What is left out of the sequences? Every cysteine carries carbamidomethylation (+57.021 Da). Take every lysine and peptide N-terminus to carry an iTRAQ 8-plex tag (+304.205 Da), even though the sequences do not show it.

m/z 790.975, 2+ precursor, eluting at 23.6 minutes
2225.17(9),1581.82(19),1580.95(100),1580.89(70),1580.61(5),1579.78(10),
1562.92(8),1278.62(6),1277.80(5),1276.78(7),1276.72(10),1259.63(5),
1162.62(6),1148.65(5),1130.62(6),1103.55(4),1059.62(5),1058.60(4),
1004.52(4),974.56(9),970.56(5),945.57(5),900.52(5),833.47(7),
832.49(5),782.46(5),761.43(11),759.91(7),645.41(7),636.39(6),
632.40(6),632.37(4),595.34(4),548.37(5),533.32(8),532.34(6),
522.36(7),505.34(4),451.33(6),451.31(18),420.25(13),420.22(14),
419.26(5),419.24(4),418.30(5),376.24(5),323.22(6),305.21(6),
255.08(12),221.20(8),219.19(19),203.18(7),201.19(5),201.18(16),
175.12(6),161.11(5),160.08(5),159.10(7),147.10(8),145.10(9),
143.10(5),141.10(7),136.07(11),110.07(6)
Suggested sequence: DIVEALNAK (low, 40%); alternatively IDEVAINAK (very low, 25%)
Fragment assignments (best match): 305.21 is intact tag, 505.34 is a2, 522.36 is y2, 533.32 is b2, 632.40 is b3, 636.39 is y3, 761.43 is b4, 782.46 is precursor-NH3++, 945.57 is b6, 1059.62 is b7, 1130.62 is b8, 1580.95 is precursor

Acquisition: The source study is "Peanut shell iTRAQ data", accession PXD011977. The sample originates from Arachis hypogaea. Recorded for this sample: run type: fraction series; material: shell; extract: high-pH reversed-phase peptide fraction; itraq channels: mixed treatment conditions. Proteins were digested with trypsin. The peptides were measured on TripleTOF 5600.